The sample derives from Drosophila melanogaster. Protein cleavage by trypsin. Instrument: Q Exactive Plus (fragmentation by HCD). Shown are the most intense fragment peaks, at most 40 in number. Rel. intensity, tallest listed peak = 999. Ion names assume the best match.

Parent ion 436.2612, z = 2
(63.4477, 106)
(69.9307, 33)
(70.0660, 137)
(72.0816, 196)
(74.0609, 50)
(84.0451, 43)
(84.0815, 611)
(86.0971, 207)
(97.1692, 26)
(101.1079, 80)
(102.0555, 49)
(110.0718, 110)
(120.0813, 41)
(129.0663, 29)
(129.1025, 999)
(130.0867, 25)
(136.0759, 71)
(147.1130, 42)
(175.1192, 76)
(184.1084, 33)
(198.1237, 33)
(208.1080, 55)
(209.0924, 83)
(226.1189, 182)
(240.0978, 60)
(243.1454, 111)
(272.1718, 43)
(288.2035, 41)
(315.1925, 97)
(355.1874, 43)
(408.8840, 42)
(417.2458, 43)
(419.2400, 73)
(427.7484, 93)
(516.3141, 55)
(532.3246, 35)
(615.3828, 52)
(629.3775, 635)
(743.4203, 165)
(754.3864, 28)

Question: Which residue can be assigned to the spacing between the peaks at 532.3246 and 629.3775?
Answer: The residue matching the gap of 97.0529 is proline (P), residue mass 97.0528.

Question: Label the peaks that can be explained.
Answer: 175.12 (y1+ +R); 272.17 (y2+ +P); 419.24 (y3+ +F); 532.32 (y4+ +L); 629.38 (y5+ +P); 315.19 (y5++); 743.42 (y6+ +N); 243.15 (b2+ +KN); 226.12 (b2-NH3+); 101.11 (a1+); 427.75 (prec-NH3++); 70.07 (immonium P); 84.08 (immonium K-NH3); 86.10 (immonium L/I); 120.08 (immonium F)

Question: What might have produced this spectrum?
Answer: {"KNPLFPR": "99%"}

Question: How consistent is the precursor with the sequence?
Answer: The m/z calculates to 436.2611, so the error is +0.3 ppm.